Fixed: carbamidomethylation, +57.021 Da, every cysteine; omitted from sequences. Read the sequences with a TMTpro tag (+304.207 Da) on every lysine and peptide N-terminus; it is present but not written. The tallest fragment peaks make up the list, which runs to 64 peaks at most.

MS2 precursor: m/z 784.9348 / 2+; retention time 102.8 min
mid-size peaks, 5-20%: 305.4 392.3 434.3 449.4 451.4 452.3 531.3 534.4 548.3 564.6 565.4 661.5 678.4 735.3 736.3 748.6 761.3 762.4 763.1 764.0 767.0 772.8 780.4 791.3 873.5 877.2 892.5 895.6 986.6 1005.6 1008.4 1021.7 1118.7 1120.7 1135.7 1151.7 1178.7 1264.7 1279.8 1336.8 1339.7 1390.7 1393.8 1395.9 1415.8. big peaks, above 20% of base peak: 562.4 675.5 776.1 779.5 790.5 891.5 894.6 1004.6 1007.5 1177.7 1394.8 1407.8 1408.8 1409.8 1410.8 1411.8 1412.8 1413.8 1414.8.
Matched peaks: 392.3 b1, 449.4 b2, 534.4 a3, 548.3 y4-NH3, 562.4 b3, 565.4 y4, 661.5 y5-NH3, 675.5 b4, 678.4 y5, 761.3 y6-H2O, 762.4 y6-NH3, 776.1 parent-H2O^2+, 779.5 y6, 780.4 y6 13C, 790.5 b5, 791.3 b5 13C, 873.5 b6-H2O, 891.5 b6, 892.5 b6 13C, 894.6 y7, 895.6 y7 13C, 986.6 b7-H2O, 1004.6 b7, 1005.6 b7 13C, 1007.5 y8, 1008.4 y8 13C, 1120.7 y9, 1151.7 b8, 1177.7 y10, 1178.7 y10 13C, 1279.8 b9, 1394.8 b10, 1395.9 b10 13C
Top hit: SGIIDTLFQDR
Match probability: 99%
Close rivals: none
Precursor error: +1.3 ppm | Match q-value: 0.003 | Neutral mass: 1567.855 Da | Stretches of unproven order: none

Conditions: The sample is from Rattus norvegicus. Enzyme used for proteolysis: trypsin. The fragmentation method was CID, and the measurements were made on Orbitrap Fusion Lumos. The fragment scans are low resolution (about ±0.5 m/z).